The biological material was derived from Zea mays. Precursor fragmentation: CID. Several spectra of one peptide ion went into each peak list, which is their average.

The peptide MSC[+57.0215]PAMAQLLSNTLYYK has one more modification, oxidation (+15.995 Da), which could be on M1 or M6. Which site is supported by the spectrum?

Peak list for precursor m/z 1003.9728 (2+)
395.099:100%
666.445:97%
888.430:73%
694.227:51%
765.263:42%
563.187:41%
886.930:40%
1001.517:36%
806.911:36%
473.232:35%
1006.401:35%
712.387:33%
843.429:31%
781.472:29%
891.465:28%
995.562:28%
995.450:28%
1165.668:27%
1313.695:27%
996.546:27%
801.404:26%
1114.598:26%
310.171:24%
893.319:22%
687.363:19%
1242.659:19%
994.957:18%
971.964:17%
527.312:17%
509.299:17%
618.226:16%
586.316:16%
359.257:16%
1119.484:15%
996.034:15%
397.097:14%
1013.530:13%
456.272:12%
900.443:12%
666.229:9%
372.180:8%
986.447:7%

What is seen for b_3 at 395.099, b_5 at 563.187 and y_15++ at 886.930 fits M1 and does not fit M6. Assigned site M1: M[+15.9949]SC[+57.0215]PAMAQLLSNTLYYK.

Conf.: secure
What each peak is: 310.171 [y_2]; 473.232 [y_3]; 586.316 [y_4]; 687.363 [y_5]; 801.404 [y_6]; 888.430 [y_7]; 1001.517 [y_8]; 1114.598 [y_9]; 1242.659 [y_10]; 1313.695 [y_11]; 806.911 [y_14++]; 886.930 [y_15++]; 395.099 [b_3]; 563.187 [b_5]; 694.227 [b_6]; 765.263 [b_7]; 893.319 [b_8]; 1006.401 [b_9]; 1119.484 [b_10]; 666.229 [a_6]; 971.964 [p-CH4SO++]; 994.957 [p-H2O++]; 995.450 [p-NH3++]